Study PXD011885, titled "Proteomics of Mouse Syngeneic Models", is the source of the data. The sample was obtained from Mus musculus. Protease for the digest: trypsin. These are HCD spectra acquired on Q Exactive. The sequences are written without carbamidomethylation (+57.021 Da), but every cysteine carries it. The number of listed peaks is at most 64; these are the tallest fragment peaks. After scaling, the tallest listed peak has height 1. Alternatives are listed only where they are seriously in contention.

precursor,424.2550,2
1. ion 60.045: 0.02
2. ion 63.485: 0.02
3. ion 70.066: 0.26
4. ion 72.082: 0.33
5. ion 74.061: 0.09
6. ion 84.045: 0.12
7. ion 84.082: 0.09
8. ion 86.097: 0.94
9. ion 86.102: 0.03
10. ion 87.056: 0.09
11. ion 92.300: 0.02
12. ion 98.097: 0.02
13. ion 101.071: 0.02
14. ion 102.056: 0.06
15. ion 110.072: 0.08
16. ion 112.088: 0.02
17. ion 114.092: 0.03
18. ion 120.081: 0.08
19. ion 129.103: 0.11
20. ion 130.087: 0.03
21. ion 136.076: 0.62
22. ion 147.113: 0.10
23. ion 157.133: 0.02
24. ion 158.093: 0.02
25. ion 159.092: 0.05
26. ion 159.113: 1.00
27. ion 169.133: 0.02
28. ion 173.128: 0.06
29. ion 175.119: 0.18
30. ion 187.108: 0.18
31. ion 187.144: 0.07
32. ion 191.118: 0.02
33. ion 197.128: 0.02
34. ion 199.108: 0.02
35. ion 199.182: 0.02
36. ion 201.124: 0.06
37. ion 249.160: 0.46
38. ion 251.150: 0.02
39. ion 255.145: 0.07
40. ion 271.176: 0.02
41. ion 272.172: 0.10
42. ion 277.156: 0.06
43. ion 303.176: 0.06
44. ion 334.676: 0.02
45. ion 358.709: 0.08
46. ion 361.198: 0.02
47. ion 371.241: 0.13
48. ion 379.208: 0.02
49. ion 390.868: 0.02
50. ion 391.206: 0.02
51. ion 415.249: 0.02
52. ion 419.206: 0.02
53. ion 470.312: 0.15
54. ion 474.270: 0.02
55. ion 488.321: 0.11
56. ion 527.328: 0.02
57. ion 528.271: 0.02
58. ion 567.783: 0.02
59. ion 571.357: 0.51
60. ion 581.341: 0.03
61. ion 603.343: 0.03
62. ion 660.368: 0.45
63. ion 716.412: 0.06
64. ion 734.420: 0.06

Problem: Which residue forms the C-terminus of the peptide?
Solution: Arginine, written R.

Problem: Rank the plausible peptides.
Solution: LYTVVPR
Conf.: high

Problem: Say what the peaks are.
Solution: 86.10 (L/I immonium) | 136.08 (Y immonium) | 571.36 (y5) | 249.16 (a2) | 72.08 (V immonium) | 70.07 (P immonium) | 175.12 (y1) | 470.31 (y4) | 371.24 (y3) | 272.17 (y2) | 74.06 (T immonium) | 358.71 (y6-18^2+) | 255.15 (y2-17) | 734.42 (y6) | 201.12 (TV internal) | 173.13 (TV-28 internal) | 277.16 (b2) | 716.41 (y6-18) | 415.25 (parent-18^2+) | 112.09 (R-17 immonium) | 169.13 (VP-28 internal) | 158.09 (y1-17) | 197.13 (VP internal)